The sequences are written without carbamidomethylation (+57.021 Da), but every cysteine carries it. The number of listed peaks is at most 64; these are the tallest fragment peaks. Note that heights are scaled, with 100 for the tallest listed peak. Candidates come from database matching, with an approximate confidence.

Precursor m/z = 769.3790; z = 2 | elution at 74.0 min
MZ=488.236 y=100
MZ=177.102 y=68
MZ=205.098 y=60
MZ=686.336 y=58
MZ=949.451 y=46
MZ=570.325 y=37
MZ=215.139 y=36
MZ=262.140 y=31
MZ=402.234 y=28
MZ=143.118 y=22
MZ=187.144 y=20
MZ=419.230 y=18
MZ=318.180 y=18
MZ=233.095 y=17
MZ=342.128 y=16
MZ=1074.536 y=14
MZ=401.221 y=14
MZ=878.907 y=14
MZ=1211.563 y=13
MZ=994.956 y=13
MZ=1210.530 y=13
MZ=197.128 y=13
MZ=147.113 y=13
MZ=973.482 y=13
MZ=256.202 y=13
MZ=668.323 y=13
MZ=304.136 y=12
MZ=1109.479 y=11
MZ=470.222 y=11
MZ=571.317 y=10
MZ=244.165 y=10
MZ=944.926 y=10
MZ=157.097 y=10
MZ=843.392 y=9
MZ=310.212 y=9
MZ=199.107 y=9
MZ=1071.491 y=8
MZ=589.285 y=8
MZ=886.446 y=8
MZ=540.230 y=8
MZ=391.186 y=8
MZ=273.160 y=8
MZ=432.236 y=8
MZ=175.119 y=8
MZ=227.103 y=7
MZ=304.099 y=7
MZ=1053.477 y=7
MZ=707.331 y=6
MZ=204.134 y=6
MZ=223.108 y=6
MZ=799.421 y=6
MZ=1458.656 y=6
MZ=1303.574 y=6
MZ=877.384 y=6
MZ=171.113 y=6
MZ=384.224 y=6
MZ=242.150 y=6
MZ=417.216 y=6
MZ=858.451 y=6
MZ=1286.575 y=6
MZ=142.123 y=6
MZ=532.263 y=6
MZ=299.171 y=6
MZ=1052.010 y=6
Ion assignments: {"y(8)": 949.451, "b(2)": 215.139, "a(2)": 187.144, "y(10)": 1210.530, "b(2)-H2O": 197.128, "b(9)-H2O": 973.482, "y(9)": 1109.479, "b(3)-H2O": 310.212, "y(3)": 432.236, "y(1)": 175.119}
Likeliest peptide: LTITCPTFGDWAR
Chance of being right: 99%
PTMs: only the fixed ones
Calculated monoisotopic mass: 1536.7395 Da
Mass error: +2.6 ppm
Cleavages seen: 6 of 12
Source protein: Microtubule-associated protein 1S (MAP1S, A6QQ70)
Protein positions: 166-178
Taxon: Bos taurus
Observed mass: 1536.743 Da
Order not shown by the fragments: L1-T2, P6-D10, W11-A12
Apparently also in the isolation window: GFITMALNSCHTSSLPTPEDK (3+, m/z 769.36): y(1) 147.113, b(2) 205.098, y(2) 262.140, b(3) 318.180, b(4) 419.230, y(4) 488.236, y(5) 589.285, y(6) 686.336, y(7) 799.421, y(8) 886.446, y(10) 1074.536, y(13) 1458.656

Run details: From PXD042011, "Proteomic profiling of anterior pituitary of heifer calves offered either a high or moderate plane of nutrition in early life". The sample comes from Bos taurus. Experimental condition: material: anterior pituitary; treatment: high plane of nutrition; time: 21 weeks of age. Protein digestion was performed with trypsin. For these measurements the instrument was Q Exactive HF and fragmentation was done by HCD.